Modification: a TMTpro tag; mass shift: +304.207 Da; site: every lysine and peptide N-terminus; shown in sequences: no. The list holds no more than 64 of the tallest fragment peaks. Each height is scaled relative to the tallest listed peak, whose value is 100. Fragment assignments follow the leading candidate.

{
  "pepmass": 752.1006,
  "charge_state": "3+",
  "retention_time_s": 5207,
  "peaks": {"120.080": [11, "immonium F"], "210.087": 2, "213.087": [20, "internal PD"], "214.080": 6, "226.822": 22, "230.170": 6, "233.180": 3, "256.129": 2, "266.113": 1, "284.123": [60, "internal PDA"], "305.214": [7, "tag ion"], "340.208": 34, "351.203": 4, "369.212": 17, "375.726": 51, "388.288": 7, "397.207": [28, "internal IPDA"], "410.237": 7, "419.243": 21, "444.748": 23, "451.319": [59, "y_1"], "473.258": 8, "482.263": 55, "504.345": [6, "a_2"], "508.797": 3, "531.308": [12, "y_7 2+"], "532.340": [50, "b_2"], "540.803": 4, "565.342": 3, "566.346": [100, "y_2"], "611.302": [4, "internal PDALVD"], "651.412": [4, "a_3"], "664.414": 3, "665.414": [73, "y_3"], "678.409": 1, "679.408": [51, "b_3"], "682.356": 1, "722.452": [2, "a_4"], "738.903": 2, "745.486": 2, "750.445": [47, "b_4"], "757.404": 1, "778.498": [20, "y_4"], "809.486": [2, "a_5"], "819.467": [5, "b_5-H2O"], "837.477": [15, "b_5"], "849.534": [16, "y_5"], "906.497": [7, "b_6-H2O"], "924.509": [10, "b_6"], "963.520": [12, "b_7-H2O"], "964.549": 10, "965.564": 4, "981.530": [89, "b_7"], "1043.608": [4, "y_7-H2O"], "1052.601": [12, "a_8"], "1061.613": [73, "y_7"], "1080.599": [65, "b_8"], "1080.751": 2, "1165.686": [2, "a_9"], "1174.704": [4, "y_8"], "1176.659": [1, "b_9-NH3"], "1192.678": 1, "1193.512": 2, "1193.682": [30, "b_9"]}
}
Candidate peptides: {"NIFASSGVIPDALVDK": "99%"}
Formula: C90[13C]14H170N20[15N]4O30; Error: -2.9 ppm; Organism: Bdellovibrio bacteriovorus; Order not fixed by the main ion series: N1-I2, P10-D11

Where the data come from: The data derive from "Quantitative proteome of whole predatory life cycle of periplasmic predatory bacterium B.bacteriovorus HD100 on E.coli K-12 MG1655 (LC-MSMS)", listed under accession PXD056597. Taxon: Bdellovibrio bacteriovorus HD100. enzyme=trypsin. Spectra were acquired on Orbitrap Fusion Lumos.